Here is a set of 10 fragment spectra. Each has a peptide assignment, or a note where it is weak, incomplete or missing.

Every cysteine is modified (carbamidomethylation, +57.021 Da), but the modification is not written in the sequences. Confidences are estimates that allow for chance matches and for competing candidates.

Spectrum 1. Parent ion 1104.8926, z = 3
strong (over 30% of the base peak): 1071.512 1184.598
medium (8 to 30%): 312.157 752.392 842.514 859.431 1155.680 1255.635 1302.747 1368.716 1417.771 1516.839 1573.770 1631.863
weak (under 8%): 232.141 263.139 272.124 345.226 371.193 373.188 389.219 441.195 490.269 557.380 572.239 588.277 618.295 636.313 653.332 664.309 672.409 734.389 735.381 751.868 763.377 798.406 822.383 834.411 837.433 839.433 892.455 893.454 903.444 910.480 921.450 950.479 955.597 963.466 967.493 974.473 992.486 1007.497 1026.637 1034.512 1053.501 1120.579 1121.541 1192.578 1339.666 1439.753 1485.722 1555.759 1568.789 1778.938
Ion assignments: y3 +GLR (345.23); y7 (859.43); y8 +D (974.47); y9 +P (1071.51); y10 +L (1184.60); y11 +A (1255.64); y12 +L (1368.72); y13 +A (1439.75); y14 +E (1568.79); b3 +QFL (389.22); b4 +T (490.27); b5 +Y (653.33); b6 +V (752.39); b7 +S (839.43); b8 +A (910.48); b9 +G (967.49); b12 +PFQ (1339.67); b14 +YA (1573.77); y9-18 (1053.50); b5-17 (636.31); b6-18 (734.39); b6-17 (735.38); b8-18 (892.46); b8-17 (893.45); b13-17 (1485.72); b14-18 (1555.76); internal YV (263.14); internal AEA (272.12); internal AVAE (371.19); internal PFQ (373.19)
Putative IDs:
1) QFLTYVSAGPFQYAVAEALALPDSYYTGLR with an M+1 precursor, 0.99
Chemical formula: C156H227N35O45
Calculated mass: 3310.6550 Da
Bond coverage: 18 of 29
Stretches of unproven order: Q1-L3, P10-Q12, Y13-A14, V15-A16, S24-T27, G28-R30

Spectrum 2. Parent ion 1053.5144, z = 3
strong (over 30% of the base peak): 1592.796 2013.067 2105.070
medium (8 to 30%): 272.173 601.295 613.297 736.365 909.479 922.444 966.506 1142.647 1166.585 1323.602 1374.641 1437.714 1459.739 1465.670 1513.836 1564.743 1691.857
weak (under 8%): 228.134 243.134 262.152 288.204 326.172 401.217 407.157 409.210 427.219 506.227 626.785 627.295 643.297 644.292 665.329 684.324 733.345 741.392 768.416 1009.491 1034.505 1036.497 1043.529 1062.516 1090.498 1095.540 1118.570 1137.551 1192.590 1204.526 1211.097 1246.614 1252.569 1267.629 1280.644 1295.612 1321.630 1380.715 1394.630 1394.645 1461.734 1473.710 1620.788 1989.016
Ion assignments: y2 +PR (272.17); y3 +E (401.22); y5 +PD (613.30); y6 +K (741.39); y8 +PA (909.48); y9 +G (966.51); y10 +E (1095.54); y11 +A (1166.59); y12 +T (1267.63); y13 +L (1380.72); y15 +PD (1592.80); y16 +V (1691.86); y24(2+) (1211.10); y25(2+) +A (1246.61); b2 +IE (243.13); b6 (665.33); b7 +A (736.37); b8 +W (922.44); b9 +S (1009.49); b11 +AG (1137.55); b12 +D (1252.57); b12(2+) (626.79); b13 +A (1323.60); b14 +A (1394.63); b15 +A (1465.67); b15(2+) (733.35); b16 +V (1564.74); b10-18 (1062.52); a13 (1295.61); internal PDL (326.17); internal PDLT (427.22)
Putative IDs:
1) IEGVEHAWSAGDAAAVPDLTAEGPAKPDEPR with an M+2 precursor, 0.99
Chemical formula: C137H210N38O48
Calculated mass: 3155.5160 Da
Bond coverage: 21 of 30
Stretches of unproven order: I1-E2, G3-H6, A10-G11, P17-D18, P24-A25, P27-D28, P30-R31

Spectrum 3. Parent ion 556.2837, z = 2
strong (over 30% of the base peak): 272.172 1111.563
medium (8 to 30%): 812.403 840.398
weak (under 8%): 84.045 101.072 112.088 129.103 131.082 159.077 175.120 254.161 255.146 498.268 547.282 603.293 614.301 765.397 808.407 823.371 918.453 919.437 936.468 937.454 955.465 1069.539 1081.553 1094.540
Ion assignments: y1 +R (175.12); y2 +P (272.17); y4 +PE (498.27); b2 +SA (159.08); b6 (614.30); b8 +PE (840.40); b9 +P (937.45); y2-18 (254.16); y2-17 (255.15); y7-17 (808.41); y8-17 (936.47); b8-17 (823.37); b9-18 (919.44); a2 (131.08); a8 (812.40); precursor-18(2+) (547.28); precursor (1111.56); immonium E-18 (84.05); immonium Q (101.07); immonium R-17 (112.09)
Putative IDs:
1) SAQGNRPEPR, 0.85
2) another sequence or form, 0.15
Chemical formula: C44H74N18O16
Calculated mass: 1110.5530 Da
Bond coverage: 4 of 9
Stretches of unproven order: S1-A2, Q3-R6, P7-E8

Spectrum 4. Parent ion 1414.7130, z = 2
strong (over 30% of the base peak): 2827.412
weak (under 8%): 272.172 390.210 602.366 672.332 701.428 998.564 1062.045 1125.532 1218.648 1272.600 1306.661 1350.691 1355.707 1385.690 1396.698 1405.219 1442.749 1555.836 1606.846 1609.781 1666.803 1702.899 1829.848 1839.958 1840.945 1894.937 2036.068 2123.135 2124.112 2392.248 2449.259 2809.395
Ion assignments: y4 (390.21); y6 +LV (602.37); y7 +V (701.43); y10 +PAE (998.56); y12 +GY (1218.65); y13 +H (1355.71); y14 +S (1442.75); y15 +L (1555.84); y16 +F (1702.90); y17 +H (1839.96); y19 +PV (2036.07); y20 +S (2123.14); y20(2+) (1062.05); y23 +PTA (2392.25); y24 +G (2449.26); y25(2+) +Y (1306.66); b12 (1125.53); b13 +F (1272.60); b14 +L (1385.69); b16 +SH (1609.78); b17 +G (1666.80); b18 +Y (1829.85); precursor-18(2+) (1405.22); precursor (2827.41)
Putative IDs:
1) SGAYGPTASPVHFLSHGYPAEVLVTGGR with an M+1 precursor, 0.99
Chemical formula: C128H191N35O38
Calculated mass: 2826.4089 Da
Bond coverage: 16 of 27
Stretches of unproven order: S1-A3, P6-A8, P10-V11, P19-E21, L23-V24, T25-R28

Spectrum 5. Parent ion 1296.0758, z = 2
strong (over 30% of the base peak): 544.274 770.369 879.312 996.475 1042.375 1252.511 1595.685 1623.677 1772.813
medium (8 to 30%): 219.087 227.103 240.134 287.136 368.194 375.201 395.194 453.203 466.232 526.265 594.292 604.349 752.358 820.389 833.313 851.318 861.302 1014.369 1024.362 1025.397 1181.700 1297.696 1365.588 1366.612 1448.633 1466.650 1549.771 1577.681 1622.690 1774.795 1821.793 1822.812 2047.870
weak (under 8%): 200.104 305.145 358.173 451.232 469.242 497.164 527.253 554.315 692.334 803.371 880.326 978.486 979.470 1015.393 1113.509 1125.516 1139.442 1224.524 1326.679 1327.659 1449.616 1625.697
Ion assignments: y3 +QTG (305.15); y6 +PAA (544.27); y8 +PE (770.37); y10 +PE (996.48); y11 +E (1125.52); y15 (1549.77); b4 (497.16); b8 (879.31); b9 +Y (1042.38); b10 +P (1139.44); b11 +L (1252.51); b12 +L (1365.59); b13 +T (1466.65); b14 +E (1595.69); b16 +PE (1821.79); b18 +PE (2047.87); y3-18 (287.14); y4-18 (358.17); y6-18 (526.27); y6-17 (527.25); y8-18 (752.36); b8-18 (861.30); b9-18 (1024.36); b13-18 (1448.63); b13-17 (1449.62); b14-18 (1577.68); a8 (851.32); a11 (1224.52); internal AQ (200.10); internal EP (227.10); internal PAA (240.13); internal PAAQ (368.19); internal PEPA (395.19); internal PEPAA (466.23); internal PAAQT (469.24); internal PEPAAQ (594.29); b16 13C (1822.81)
Putative IDs:
1) EDHDEN(-17.03)GVYPLLTEPEPEPAAQTG, 0.35
2) another sequence or form, 0.65

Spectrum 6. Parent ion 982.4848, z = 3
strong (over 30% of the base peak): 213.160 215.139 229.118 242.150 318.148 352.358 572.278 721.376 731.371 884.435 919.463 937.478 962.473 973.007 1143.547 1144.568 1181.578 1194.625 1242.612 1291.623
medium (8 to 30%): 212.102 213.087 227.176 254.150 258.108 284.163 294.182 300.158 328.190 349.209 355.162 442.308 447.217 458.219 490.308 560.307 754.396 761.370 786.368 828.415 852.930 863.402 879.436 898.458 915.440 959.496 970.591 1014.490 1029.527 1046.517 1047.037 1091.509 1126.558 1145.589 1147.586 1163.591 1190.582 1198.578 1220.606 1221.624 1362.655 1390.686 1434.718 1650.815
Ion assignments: y3 +TTK (349.21); y7 (721.38); y8 +Y (884.44); y10 +WQ (1198.58); b8 (898.46)
Putative IDs:
1) EGEDLQIIVGASTGTFGAWQYGDTVTTK with an M+1 precursor, 0.60
2) another sequence or form, 0.40

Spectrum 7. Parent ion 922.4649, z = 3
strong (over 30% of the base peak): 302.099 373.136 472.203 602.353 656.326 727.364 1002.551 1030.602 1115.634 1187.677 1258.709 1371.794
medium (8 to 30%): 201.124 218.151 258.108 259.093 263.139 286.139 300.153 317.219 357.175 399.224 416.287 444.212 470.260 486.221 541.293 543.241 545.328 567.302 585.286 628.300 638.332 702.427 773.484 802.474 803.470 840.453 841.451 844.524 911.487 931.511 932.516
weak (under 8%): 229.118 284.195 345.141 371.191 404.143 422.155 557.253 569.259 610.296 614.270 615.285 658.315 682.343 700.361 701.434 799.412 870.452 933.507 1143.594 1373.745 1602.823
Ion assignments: y7 (773.48); y8 +A (844.52); y9 +W (1030.60); y11 +EV (1258.71); y12 +D (1373.75); y15 +GTA (1602.82); b2 +EE (259.09); b3 +Y (422.16); b3-18 (404.14)
Putative IDs:
1) EEYVSAGAEILGTADEVWATADLLLK with an M+1 precursor, 0.85
2) another sequence or form, 0.15
Chemical formula: C124H194N28O43
Calculated mass: 2763.3855 Da
Bond coverage: 8 of 25
Stretches of unproven order: V4-L11, G12-A14, E16-V17, T20-K26

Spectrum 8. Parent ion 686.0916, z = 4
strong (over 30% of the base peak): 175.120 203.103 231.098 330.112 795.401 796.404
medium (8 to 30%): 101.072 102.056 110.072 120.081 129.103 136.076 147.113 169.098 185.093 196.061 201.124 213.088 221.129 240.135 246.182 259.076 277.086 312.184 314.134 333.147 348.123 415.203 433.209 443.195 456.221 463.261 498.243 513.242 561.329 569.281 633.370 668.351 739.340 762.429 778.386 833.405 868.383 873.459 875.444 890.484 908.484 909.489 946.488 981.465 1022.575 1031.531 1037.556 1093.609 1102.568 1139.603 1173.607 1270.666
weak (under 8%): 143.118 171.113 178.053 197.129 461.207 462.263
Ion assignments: y1 +R (175.12); y4 +GEH (498.24); y5 +A (569.28); y6 +V (668.35); y23(3+) (833.41); b4 (456.22); b5 +G (513.24); b7 +PE (739.34); b8 +E (868.38); b9 +L (981.47); immonium Q (101.07); immonium E (102.06); immonium H (110.07)
Putative IDs:
1) SRPDGPEELPWTQHATGTLVAGEHR, 0.90
Chemical formula: C118H181N37O39
Calculated mass: 2740.3317 Da
Bond coverage: 10 of 24
Stretches of unproven order: S1-R2, P3-D4, P6-E7, P10-L19, G22-H24

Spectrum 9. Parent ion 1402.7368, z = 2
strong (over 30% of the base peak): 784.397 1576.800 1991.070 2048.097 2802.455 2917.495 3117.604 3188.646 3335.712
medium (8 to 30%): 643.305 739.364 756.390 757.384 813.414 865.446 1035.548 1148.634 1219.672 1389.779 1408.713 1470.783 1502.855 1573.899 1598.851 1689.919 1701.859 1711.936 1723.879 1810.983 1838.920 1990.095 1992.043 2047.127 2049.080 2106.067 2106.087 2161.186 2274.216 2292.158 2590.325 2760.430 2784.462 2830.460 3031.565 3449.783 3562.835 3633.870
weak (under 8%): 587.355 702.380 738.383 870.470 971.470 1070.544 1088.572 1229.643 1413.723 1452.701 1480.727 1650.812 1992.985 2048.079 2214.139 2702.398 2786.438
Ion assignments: y5 (587.36); y6 +D (702.38); y7 +Y (865.45); y9 +GL (1035.55); y10 +L (1148.63); y11 +A (1219.67); y13 +GL (1389.78); y14 +L (1502.86); y15 +A (1573.90); y22 (2274.22); b7 (643.31); b8 +L (756.39); b9 +G (813.41); b15 (1413.72); b8-18 (738.38); b8-17 (739.36); b16-18 (1452.70)
Putative IDs:
1) TPATSANLGPGFDALGLALGLYDDVVVR with an M+2 precursor, 0.90
Chemical formula: C126H200N32O40
Calculated mass: 2801.4600 Da
Bond coverage: 13 of 27
Stretches of unproven order: T1-A6, P10-D13, G16-L17, G20-L21, D24-R28

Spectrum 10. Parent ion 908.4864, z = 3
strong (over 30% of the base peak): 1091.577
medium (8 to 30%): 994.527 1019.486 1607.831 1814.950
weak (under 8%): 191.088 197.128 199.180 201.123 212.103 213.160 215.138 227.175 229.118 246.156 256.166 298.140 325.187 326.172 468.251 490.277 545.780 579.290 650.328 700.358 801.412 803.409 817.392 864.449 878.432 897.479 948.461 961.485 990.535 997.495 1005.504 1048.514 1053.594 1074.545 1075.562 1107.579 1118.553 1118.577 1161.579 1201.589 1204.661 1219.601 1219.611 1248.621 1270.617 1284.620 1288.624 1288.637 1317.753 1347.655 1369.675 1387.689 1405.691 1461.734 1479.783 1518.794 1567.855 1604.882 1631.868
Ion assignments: y8 (897.48); y9 +P (994.53); y10 +P (1091.58); y11 +I (1204.66); y12 +L (1317.75); y15 +TSV (1604.88); b6 (700.36); b7 +T (801.41); b8 +M(+15.99) (948.46); b9 +A (1019.49); b10 +V (1118.55); b11 +T (1219.60); b13 +SV (1405.69); b14 +L (1518.79); b15 +I (1631.87); y5-17(2+) (326.17); y10-17 (1074.55); b11-18 (1201.59); b12-18 (1288.62); b13-18 (1387.69); internal LI-28 (199.18); internal VT (201.12); internal VL (213.16); internal LI (227.18); internal EV (229.12)
Putative IDs:
1) TRDEVVTM(+15.99)AVTSVLIPPSAAGHWLR with an M+1 precursor, 0.90
Chemical formula: C120H196N34O36S
Calculated mass: 2721.4272 Da
Bond coverage: 11 of 24
Stretches of unproven order: T1-V6, S12-V13, S18-R25

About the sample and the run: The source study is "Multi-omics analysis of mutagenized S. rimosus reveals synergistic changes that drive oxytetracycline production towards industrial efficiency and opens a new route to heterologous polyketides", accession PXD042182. Sample: Streptomyces rimosus subsp. rimosus. The peptides result from digestion with trypsin. Note that the instrument was Q Exactive HF. Fragments with a clear isotope pattern were recalculated as singly charged ions.